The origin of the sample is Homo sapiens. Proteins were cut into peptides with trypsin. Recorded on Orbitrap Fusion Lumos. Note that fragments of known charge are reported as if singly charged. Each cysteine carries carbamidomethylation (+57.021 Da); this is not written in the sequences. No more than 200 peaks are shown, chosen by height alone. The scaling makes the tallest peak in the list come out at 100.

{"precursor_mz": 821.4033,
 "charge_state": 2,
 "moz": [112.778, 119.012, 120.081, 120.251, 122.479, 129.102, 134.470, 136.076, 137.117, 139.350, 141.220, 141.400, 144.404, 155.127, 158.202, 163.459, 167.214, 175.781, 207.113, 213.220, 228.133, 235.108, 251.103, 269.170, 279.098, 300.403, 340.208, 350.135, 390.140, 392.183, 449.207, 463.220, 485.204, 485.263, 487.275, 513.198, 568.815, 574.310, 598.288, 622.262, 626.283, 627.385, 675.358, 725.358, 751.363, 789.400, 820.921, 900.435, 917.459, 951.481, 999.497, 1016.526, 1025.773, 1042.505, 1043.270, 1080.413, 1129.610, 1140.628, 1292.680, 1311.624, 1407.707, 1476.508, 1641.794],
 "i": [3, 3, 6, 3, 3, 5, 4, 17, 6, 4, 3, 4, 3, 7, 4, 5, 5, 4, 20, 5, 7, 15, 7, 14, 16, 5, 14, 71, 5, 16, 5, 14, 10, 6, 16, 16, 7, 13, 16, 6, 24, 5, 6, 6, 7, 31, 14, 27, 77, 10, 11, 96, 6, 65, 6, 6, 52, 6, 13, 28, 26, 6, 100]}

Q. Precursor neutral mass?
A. 1640.792 Da, where the mass equals 2 times (m/z − 1.00728).

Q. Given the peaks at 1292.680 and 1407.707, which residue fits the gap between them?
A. The gap equals 115.027 and corresponds to aspartate (D), which has a residue mass of 115.027.

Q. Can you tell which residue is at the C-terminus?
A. Lysine, written K.

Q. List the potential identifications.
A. AYDYLVQNTSFANK[Label:13C(6)15N(2)], probability 99%

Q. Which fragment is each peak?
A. 120.081 -> imm F, 136.076 -> imm Y, 137.117 -> y1-H2O, 155.127 -> y1, 207.113 -> a2, 228.133 -> internal VQ, 235.108 -> b2, 251.103 -> internal YD-CO, 269.170 -> y2, 279.098 -> internal YD, 340.208 -> y3, 350.135 -> b3, 392.183 -> internal DYL, 485.204 -> a4, 487.275 -> y4, 513.198 -> b4, 574.310 -> y5, 598.288 -> a5, 626.283 -> b5, 675.358 -> y6, 725.358 -> b6, 789.400 -> y7, 900.435 -> y8-NH3, 917.459 -> y8, 999.497 -> y9-NH3, 1016.526 -> y9, 1129.610 -> y10, 1292.680 -> y11, 1407.707 -> y12, 1641.794 -> parent